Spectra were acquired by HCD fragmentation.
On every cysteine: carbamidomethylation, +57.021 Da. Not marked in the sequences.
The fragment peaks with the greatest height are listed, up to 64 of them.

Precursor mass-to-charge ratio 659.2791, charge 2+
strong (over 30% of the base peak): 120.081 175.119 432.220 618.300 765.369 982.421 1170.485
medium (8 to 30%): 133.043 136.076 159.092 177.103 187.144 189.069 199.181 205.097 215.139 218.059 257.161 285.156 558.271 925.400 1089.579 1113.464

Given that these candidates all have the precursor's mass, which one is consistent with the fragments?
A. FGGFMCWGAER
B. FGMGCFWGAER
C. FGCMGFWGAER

Option B, FGMGCFWGAER.

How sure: confident, 99%
Fragment assignments: Imm-F (120.081); Imm-C(cam) (133.043); Imm-W (159.092); y1 (175.119); a2 (177.103); int(GM) (189.069); b2 (205.097); int(GC) (218.059); y4 (432.220); y5 (618.300); y6 (765.369); y7 (925.400); y8 (982.421); y9 (1113.464); y10 (1170.485)